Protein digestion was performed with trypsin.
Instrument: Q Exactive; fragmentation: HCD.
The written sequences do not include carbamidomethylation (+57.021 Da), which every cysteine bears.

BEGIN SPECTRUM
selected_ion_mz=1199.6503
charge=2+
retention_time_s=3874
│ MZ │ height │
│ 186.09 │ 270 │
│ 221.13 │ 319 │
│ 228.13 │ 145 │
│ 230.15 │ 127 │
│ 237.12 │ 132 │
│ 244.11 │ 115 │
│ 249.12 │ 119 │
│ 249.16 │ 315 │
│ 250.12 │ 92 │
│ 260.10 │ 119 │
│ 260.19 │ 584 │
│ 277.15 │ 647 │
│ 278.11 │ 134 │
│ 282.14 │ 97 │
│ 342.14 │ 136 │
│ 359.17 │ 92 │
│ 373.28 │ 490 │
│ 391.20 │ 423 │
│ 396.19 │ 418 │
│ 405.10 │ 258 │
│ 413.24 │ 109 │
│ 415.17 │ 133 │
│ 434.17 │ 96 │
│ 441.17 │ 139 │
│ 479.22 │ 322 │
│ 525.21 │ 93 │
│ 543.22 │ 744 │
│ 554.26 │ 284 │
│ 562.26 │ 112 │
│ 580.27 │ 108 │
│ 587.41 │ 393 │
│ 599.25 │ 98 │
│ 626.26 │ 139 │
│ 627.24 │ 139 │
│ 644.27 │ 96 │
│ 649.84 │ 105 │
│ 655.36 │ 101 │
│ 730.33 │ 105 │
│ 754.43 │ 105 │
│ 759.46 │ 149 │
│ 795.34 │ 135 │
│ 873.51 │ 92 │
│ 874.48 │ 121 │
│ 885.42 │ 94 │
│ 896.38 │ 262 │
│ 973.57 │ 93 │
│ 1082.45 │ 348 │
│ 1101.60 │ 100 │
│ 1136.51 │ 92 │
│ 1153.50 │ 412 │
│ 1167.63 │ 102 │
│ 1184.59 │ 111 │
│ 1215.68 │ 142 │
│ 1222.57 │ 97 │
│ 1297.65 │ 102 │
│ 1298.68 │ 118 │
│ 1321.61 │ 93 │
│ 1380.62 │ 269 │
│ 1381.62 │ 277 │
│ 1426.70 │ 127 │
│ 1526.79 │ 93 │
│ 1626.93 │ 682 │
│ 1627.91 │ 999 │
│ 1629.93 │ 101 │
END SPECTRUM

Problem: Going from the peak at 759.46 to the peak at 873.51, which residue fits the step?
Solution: The gap amounts to 114.05; the matching residue is asparagine (N) at residue mass 114.04.

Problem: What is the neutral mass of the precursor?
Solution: By the relation M = (m/z − 1.00728) × 2, M is 2397.286 Da.

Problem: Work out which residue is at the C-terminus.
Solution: K, that is, lysine.

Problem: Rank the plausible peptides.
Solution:
* (pyro)-QVANM(ox)TKPTTIIEVNGDTIIIK [0.99]

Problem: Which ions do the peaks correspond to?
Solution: y2+ 260.19 | b3+ 282.14 | y3+ 373.28 | b4+ 396.19 | int. PTTI 413.24 | int. ANM(ox)T 434.17 | b5-CH4SO+ 479.22 | b5-H2O+ 525.21 | b5+ 543.22 | b6-CH4SO+ 580.27 | y5+ 587.41 | b6-H2O+ 626.26 | b6-NH3+ 627.24 | b6+ 644.27 | int. PTTIIE 655.36 | y7+ 759.46 | y8+ 873.51 | y10+ 1101.60 | b11+ 1184.59 | b12+ 1297.65 | b13+ 1426.70 | y15+ 1626.93

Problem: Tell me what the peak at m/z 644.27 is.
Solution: Peak m/z 644.27 -> b6+: the first 6 residues (QVANMT), charge 1+.

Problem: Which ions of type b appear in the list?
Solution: b3, b4, b5, b6, b11, b12 and b13.